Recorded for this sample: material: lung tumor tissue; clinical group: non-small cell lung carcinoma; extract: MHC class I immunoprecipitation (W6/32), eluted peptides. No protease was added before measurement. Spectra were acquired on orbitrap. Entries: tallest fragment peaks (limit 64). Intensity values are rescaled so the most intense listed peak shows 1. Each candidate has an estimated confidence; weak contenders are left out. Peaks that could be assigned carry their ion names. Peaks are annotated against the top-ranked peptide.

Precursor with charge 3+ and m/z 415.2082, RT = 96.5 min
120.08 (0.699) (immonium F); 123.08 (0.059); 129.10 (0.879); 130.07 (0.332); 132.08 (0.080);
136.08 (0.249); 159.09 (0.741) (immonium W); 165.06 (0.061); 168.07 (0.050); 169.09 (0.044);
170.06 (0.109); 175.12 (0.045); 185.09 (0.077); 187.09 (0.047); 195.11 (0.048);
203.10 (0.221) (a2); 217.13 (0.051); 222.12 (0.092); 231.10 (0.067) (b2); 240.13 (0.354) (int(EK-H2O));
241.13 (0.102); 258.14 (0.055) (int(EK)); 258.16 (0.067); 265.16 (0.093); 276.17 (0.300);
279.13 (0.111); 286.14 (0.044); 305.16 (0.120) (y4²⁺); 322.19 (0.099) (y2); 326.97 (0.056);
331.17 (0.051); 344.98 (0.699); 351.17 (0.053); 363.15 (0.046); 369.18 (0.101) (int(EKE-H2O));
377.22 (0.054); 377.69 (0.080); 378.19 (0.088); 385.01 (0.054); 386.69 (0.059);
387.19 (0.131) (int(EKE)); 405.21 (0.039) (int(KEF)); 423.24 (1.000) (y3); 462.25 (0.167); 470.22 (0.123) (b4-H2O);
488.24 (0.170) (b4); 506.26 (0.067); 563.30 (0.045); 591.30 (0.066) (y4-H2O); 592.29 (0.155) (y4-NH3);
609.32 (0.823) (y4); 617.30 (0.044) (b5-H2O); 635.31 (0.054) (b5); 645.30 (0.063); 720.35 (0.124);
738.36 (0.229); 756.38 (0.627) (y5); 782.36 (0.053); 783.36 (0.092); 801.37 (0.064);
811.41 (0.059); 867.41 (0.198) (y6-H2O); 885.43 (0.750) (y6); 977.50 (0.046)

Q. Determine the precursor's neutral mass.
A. 1242.603 Da, which is the difference m/z − 1.00728 multiplied by 3.

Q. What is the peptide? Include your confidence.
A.
- TEKEFWTRF (prob. 99%)

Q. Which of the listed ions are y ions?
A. y2, y3, y4, y5 and y6.